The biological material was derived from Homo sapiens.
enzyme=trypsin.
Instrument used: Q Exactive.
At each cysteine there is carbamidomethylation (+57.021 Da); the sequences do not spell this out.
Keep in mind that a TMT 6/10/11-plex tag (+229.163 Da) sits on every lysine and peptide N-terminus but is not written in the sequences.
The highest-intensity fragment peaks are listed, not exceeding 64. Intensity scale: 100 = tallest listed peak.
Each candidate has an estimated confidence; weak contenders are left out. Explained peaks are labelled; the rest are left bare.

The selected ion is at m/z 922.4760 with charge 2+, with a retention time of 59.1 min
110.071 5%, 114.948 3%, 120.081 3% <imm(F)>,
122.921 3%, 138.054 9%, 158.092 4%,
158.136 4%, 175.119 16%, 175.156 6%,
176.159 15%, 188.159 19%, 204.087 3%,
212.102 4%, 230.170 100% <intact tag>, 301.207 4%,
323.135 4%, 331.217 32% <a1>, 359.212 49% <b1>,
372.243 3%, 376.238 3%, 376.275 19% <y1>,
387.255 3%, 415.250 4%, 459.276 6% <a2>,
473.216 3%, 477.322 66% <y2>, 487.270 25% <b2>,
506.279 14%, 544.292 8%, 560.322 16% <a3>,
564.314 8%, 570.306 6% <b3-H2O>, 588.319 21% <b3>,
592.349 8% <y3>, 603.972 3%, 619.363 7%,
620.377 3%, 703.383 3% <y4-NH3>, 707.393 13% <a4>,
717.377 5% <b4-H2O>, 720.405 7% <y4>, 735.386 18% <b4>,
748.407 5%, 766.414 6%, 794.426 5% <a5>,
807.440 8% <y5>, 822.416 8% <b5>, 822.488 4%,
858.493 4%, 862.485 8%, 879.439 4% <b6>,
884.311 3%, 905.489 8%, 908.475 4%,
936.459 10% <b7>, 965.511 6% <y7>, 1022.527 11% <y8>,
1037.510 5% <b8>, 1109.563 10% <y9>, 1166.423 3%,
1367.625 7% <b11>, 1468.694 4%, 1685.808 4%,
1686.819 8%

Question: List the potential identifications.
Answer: EQTFSGGTSQDTK [0.99]

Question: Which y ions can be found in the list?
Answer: y1, y2, y3, y4, y5, y7, y8 and y9.

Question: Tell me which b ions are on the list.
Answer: b1, b2, b3, b4, b5, b6, b7, b8 and b11.